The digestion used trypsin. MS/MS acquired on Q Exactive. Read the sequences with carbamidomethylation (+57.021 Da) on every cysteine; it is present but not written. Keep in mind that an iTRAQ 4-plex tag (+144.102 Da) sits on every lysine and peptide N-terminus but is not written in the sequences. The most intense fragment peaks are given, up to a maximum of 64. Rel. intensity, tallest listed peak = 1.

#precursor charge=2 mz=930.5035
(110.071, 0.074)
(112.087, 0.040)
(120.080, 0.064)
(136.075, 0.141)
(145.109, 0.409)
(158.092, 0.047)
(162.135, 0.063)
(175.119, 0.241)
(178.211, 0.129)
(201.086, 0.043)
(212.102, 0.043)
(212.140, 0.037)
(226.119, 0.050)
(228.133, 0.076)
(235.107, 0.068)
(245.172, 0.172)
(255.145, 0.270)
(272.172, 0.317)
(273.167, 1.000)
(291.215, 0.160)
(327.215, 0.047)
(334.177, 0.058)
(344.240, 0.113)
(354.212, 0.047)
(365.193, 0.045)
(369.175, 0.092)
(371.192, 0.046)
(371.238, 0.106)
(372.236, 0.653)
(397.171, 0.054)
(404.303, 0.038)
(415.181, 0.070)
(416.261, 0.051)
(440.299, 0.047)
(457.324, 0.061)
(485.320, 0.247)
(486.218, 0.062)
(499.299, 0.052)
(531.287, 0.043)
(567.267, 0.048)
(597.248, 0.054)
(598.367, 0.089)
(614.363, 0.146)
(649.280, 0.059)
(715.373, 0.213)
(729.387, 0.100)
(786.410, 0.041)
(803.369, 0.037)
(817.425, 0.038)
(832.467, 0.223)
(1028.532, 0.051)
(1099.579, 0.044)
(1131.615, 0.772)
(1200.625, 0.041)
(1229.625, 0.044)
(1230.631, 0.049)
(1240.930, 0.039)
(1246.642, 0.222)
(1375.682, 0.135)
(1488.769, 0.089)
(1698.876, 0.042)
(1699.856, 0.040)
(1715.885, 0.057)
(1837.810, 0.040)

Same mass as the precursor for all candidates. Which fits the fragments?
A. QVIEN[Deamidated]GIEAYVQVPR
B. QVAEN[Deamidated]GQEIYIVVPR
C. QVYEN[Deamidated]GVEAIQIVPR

Option: A; peptide: QVIEN[Deamidated]GIEAYVQVPR. b and y ions that find a matching peak: 18 for A, 6 for B and 6 for C.

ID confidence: secure
Fragment ions:
- b(1), 273.17
- y(10), 1131.62
- b(2), 372.24
- intact tag, 145.11
- y(2), 272.17
- y(2)-NH3, 255.15
- b(3), 485.32
- y(1), 175.12
- y(7), 832.47
- y(11), 1246.64
- a(1), 245.17
- b(4), 614.36
- Imm-Y, 136.08
- y(12), 1375.68
- a(2), 344.24
- y(3), 371.24
- b(5), 729.39
- y(5), 598.37
- y(13), 1488.77
- VQ internal, 228.13
- IEN[Deamidated]G internal, 415.18
- AY internal, 235.11
- a(3), 457.32
- AYV internal, 334.18
- y(4), 499.30
- b(8), 1028.53
- y(11)-NH3 isotope, 1230.63
- y(3)-NH3, 354.21
- y(1)-NH3, 158.09
- GIEA internal, 371.19
- b(9), 1099.58
- y(11)-NH3, 1229.63
- EA internal, 201.09
- b(6), 786.41
- Imm-R-NH3, 112.09